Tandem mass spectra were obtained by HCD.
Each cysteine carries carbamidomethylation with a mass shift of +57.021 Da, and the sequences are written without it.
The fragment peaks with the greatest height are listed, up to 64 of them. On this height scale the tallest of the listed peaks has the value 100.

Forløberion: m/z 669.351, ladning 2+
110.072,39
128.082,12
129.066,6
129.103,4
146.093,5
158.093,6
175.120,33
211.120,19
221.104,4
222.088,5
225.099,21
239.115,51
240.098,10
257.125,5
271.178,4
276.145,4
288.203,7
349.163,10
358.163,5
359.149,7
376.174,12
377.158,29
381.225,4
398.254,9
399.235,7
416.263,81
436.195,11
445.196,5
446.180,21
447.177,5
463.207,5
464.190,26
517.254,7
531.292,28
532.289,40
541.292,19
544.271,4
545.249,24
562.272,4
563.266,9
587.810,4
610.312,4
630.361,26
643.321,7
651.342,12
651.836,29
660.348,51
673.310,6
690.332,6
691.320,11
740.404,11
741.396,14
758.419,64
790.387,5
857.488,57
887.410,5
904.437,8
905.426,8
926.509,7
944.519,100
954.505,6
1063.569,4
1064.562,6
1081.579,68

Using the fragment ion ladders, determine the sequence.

For the precursor at m/z 669.351 in charge state 2+, the neutral mass is 1336.687 Da.

y series, read from the C-terminus, starting from water plus a proton (19.018):
y1 175.120: +156.102 = R
y2 288.203: +113.083 = L/I
y3 416.263: +128.060 = Q
y4 531.292: +115.029 = D
y5 630.361: +99.069 = V
y6 758.419: +128.058 = Q
y7 857.488: +99.069 = V
y8 944.519: +87.031 = S
y9 1081.579: +137.060 = H
MH+ - last y ion: 256.12 = a mass that would fit Q + Q

Combined: [256.12]HSVQVDQLR. These steps give only the mass of each gap. Read L as L or I.

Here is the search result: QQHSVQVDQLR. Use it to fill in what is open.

QQ weighs 256.117, for the gap of 256.12.
Total: 1336.685 Da calculated, 1336.687 Da from the precursor.

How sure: 0.99
Fragment ions: [(175.120, "y1"), (288.203, "y2"), (416.263, "y3"), (531.292, "y4"), (630.361, "y5"), (758.419, "y6"), (857.488, "y7"), (944.519, "y8"), (1081.579, "y9"), (541.292, "y9^2"), (257.125, "b2"), (158.093, "y1-NH3"), (271.178, "y2-NH3"), (398.254, "y3-H2O"), (399.235, "y3-NH3"), (740.404, "y6-H2O"), (741.396, "y6-NH3"), (926.509, "y8-H2O"), (1063.569, "y9-H2O"), (1064.562, "y9-NH3"), (532.289, "y9-H2O^2"), (239.115, "b2-H2O"), (240.098, "b2-NH3"), (376.174, "b3-H2O"), (377.158, "b3-NH3"), (463.207, "b4-H2O"), (464.190, "b4-NH3"), (562.272, "b5-H2O"), (690.332, "b6-H2O"), (691.320, "b6-NH3"), (790.387, "b7-NH3"), (904.437, "b8-H2O"), (660.348, "parent-H2O^2"), (225.099, "int HS"), (110.072, "imm. H")]